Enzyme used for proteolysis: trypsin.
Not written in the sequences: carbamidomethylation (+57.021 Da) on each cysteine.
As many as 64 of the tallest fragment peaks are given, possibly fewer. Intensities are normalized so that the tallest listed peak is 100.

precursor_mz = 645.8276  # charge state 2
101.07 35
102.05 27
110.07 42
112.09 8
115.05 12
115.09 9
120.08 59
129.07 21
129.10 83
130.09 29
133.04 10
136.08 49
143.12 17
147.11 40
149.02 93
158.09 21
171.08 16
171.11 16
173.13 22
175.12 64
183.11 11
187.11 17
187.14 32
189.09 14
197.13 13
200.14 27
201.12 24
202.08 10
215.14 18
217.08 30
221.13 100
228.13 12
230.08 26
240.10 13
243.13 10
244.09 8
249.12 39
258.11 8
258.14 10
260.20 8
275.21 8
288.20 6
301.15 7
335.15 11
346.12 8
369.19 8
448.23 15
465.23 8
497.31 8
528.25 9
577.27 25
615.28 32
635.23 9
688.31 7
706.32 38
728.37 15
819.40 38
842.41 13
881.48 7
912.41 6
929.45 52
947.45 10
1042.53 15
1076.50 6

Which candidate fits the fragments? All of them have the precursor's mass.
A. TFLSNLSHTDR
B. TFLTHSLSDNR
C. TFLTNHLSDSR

It's A: TFLSNLSHTDR.

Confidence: near certain
Labelled peaks: y1 (175.12), y4 (528.25), y5 (615.28), y6 (728.37), y7 (842.41), y8 (929.45), y8++ (465.23), y9 (1042.53), b2 (249.12), y1-NH3 (158.09), y8-NH3 (912.41), a2 (221.13), imm(H) (110.07), imm(R-NH3) (112.09), imm(F) (120.08)